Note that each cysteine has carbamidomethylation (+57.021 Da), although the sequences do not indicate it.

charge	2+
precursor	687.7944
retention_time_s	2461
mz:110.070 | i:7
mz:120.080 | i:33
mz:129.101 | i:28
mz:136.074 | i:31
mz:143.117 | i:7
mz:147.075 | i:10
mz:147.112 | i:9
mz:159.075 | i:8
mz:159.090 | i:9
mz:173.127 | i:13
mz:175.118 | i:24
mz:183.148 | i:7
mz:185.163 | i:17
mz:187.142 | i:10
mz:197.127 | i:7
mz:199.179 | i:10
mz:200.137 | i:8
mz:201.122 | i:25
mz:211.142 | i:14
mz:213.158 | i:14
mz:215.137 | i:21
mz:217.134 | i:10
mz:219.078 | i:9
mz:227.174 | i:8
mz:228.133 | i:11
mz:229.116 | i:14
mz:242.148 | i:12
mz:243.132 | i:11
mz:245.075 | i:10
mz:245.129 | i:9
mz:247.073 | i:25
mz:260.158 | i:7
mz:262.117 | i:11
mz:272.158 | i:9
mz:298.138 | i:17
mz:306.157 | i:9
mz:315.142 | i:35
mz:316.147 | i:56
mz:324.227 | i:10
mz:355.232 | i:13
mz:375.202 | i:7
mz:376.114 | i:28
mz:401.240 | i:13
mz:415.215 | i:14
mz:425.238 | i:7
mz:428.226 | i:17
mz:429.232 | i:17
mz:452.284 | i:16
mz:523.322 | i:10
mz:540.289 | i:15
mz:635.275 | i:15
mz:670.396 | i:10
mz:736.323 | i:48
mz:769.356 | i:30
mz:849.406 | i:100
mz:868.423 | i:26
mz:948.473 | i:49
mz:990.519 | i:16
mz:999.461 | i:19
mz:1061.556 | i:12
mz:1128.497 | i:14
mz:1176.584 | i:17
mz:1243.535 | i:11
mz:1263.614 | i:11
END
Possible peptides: {"MDEMVNDFAFR": "99%"}
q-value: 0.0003; Neutral mass: 1373.574 Da; Residues whose order the peaks leave open: N6-D7, F8-F10
Marked peaks:
120.080,imm(F)
175.118,y1
219.078,a2
247.073,b2
376.114,b3
540.289,y4
769.356,y6
868.423,y7
999.461,y8
1128.497,y9
1243.535,y10

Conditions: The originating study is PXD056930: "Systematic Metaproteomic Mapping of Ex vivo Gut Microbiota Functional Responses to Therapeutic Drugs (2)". Experimental condition: organism: human gut metagenome; material: feces (ex vivo cultured gut microbiota). Protein digestion was performed with trypsin. Spectra were acquired by HCD fragmentation; the instrument was Orbitrap Exploris 480.